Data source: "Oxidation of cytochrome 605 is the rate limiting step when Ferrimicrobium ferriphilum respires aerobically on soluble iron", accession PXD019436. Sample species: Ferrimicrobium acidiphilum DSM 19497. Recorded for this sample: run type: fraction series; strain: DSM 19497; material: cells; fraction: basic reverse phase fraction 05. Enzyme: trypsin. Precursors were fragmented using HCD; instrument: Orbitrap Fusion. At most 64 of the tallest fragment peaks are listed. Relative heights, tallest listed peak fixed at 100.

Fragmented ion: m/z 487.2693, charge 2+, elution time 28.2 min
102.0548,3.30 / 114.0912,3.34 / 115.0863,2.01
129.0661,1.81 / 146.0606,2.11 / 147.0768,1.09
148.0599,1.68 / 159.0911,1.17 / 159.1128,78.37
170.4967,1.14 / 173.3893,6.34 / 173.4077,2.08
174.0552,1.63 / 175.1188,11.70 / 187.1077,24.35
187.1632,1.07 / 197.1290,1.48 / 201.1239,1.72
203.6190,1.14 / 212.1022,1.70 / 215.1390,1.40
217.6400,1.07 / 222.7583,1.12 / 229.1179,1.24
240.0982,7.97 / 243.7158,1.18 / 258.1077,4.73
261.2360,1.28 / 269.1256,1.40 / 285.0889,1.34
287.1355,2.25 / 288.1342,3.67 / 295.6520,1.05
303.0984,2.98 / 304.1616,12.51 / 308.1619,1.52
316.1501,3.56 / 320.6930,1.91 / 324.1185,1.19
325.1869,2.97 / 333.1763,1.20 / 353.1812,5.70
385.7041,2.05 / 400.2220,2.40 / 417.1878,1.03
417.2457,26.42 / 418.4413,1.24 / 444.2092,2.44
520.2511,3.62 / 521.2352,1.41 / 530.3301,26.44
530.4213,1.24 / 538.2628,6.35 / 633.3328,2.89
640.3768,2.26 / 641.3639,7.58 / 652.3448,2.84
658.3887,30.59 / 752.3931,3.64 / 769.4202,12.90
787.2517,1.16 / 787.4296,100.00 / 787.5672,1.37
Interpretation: SVQ(+0.98)QILQ(+0.98)R
Assignment confidence: firm
Next best: n/a
Molecular formula: C41H72N12O15 | Intensity explained: 75% | Protein: ATP synthase subunit beta (atpD1, A0A0D8FYN2) | Measured neutral mass: 972.524 Da | Residues whose order the peaks leave open: S1-V2
Assignments: 159.1128 [a2], 175.1188 [y1], 187.1077 [b2], 201.1239 [int VQ(+0.98)-CO], 229.1179 [int VQ(+0.98)], 258.1077 [int Q(+0.98)Q], 287.1355 [y2-NH3], 304.1616 [y2], 316.1501 [b3], 385.7041 [y6-NH3++], 400.2220 [y3-NH3], 417.2457 [y3], 444.2092 [b4], 530.3301 [y4], 641.3639 [y5-NH3], 658.3887 [y5], 787.4296 [y6]